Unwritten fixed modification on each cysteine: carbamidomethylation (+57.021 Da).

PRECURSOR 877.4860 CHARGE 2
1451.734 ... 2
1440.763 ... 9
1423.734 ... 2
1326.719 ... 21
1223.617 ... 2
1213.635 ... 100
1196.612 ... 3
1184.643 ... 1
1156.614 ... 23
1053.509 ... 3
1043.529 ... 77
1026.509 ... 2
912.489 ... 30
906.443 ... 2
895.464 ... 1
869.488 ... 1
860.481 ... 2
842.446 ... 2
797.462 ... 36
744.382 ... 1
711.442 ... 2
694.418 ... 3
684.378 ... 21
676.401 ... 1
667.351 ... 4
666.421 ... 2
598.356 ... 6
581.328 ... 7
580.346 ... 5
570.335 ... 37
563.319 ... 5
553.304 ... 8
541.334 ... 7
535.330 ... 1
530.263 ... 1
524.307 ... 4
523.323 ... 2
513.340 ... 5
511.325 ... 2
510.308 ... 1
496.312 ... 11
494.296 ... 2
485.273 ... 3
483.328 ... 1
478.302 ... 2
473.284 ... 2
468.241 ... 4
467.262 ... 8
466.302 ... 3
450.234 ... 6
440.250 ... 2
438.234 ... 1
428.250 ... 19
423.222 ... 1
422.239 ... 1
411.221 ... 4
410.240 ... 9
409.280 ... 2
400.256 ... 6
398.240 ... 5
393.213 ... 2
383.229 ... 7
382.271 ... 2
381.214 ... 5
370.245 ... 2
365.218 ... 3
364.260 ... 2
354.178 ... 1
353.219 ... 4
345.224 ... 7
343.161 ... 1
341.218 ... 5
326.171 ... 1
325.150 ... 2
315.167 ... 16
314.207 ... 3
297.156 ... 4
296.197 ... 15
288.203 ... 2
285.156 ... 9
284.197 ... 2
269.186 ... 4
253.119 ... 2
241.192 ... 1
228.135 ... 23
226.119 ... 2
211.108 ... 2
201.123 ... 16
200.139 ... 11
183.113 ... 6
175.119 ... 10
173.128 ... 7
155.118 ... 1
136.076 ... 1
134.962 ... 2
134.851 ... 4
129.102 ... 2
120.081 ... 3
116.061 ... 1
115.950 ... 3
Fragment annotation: 1213.635 -> y11; 1043.529 -> y9; 570.335 -> y5; 797.462 -> y7; 912.489 -> y8; 228.135 -> int. LN; 1156.614 -> y10; 1326.719 -> y12; 684.378 -> y6; 428.250 -> b4; 315.167 -> int. SLN; 201.123 -> b2; 296.197 -> b3-H2O; 200.139 -> int. LN-CO; 175.119 -> y1; 1440.763 -> y13; 285.156 -> int. NLG; 410.240 -> b4-H2O; 553.304 -> y5-NH3; 541.334 -> b5; 581.328 -> b6-NH3; 173.128 -> a2; 345.224 -> y3; 183.113 -> b2-H2O; 598.356 -> b6; 400.256 -> a4; 341.218 -> int. LNL; 580.346 -> b6-H2O; 398.240 -> int. LNLG; 513.340 -> a5; 411.221 -> b4-NH3; 667.351 -> y6-NH3; 297.156 -> int. SLN-H2O; 524.307 -> b5-NH3; 1196.612 -> y11-NH3; 314.207 -> b3; 694.418 -> b7-NH3; 284.197 -> int. LGI; 1026.509 -> y9-NH3; 226.119 -> int. PQ; 711.442 -> b7; 473.284 -> y4; 288.203 -> y2; 1423.734 -> y13-NH3; 523.323 -> b5-H2O; 895.464 -> y8-NH3; 1184.643 -> b11; 343.161 -> int. DLN
Plausible peptides:
1. LSLNLGIMDLNPQGLR [near certain, 99%]
PTMs: none
Formula: C76H132N22O23S
Calculated monoisotopic mass: 1752.9556 Da
Measured neutral mass: 1752.957 Da
Residues whose order the peaks leave open: L1-S2

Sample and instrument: The protein sample was treated with trypsin for digestion. MS instrument: Orbitrap Exploris 480 | fragmentation: HCD.